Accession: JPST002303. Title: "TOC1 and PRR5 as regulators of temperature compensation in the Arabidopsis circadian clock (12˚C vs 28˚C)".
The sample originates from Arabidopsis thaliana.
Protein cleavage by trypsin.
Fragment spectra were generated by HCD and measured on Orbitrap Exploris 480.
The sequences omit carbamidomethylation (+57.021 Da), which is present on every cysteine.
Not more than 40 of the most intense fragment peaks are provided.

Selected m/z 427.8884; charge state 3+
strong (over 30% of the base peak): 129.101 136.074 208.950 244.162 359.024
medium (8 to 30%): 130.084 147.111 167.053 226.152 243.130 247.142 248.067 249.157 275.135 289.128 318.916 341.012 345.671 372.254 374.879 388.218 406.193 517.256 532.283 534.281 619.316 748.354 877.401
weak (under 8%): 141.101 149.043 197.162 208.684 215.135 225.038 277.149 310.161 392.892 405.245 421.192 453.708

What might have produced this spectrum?
KYLEESCKPK [very high, 99%]

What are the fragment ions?
y1-H2O = 129.101, immonium Y = 136.074, y2 = 244.162, y7 = 877.401, y5 = 619.316, y6 = 748.354, b2-NH3 = 275.135, y4 = 532.283, y1 = 147.111, y1-NH3 = 130.084, b4 = 534.281, y2-H2O = 226.152, y3 = 372.254, b3-NH3 = 388.218, b4-NH3 = 517.256, YLE internal = 406.193, b3 = 405.245, y5^2+ = 310.161

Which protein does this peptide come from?
Cytochrome b-c1 complex subunit 6-1, mitochondrial (QCR6-1, Q0WWE3), residues 11 to 20; the same sequence is also encoded elsewhere (other genes: 2).

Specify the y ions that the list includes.
y1, y2, y3, y4, y5, y6 and y7.

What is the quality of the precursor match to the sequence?
We calculate m/z 427.8884, so the error is -0.1 ppm.

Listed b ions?
b3 and b4.